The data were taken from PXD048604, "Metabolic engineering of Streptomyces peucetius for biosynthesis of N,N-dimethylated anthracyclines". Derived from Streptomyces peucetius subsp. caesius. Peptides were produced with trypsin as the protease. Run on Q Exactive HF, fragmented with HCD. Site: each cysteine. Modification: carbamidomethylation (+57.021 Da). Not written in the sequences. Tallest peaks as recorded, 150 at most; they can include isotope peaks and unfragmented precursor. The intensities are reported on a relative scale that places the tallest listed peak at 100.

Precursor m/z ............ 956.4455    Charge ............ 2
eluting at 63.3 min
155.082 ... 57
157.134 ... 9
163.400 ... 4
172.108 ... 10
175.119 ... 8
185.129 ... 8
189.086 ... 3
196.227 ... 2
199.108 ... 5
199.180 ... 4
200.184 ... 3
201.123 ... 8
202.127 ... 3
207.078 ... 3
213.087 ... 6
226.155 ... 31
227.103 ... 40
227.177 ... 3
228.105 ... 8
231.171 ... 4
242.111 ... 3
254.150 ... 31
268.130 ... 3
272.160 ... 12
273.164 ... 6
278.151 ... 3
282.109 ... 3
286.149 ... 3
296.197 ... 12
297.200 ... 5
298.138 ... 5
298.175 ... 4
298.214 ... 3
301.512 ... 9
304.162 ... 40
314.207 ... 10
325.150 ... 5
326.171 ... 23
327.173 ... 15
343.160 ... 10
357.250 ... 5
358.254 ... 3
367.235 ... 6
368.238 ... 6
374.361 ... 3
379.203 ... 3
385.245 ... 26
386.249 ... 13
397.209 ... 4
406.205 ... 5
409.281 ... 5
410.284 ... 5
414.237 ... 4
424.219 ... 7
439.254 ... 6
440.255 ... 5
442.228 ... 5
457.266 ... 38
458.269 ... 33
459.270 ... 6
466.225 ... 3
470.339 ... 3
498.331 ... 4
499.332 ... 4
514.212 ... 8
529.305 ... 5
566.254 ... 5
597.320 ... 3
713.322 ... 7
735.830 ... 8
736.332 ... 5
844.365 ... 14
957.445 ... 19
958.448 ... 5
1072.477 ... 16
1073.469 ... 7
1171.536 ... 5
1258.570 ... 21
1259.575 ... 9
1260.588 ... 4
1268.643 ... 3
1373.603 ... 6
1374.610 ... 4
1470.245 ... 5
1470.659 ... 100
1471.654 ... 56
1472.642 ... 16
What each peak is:
175.12,y_1+ +R
304.16,y_2+ +E
566.25,y_4+ +FD
713.32,y_5+ +F
844.37,y_6+ +M
1072.48,y_8+ +DI
1171.54,y_9+ +V
1258.57,y_10+ +S
1373.60,y_11+ +D
1470.66,y_12+ +P
735.83,y_12++
189.09,b_2+ +TS
343.16,b_4+ +PG
442.23,b_5+ +V
286.15,y_2-H2O+
268.13,b_3-H2O+
325.15,b_4-H2O+
424.22,b_5-H2O+
242.11,internal-SPG
254.15,internal-PGV
466.23,internal-PGVPD
514.21,internal-PDSVD
736.33,y_12++ M+1
1259.58,y_10+ M+1
1260.59,y_10+ M+2
1374.61,y_11+ M+1
1471.65,y_12+ M+1
Shortlist: {"TSPGVPDSVDIMFFDER": "confident, 99%"}
Molecular formula: C84H126N20O29S
Monoisotopic mass: 1910.8720 Da
Precursor mass error: +2.3 ppm
Residues the ladder does not order: T1-S2, P3-G4, D10-I11, F14-D15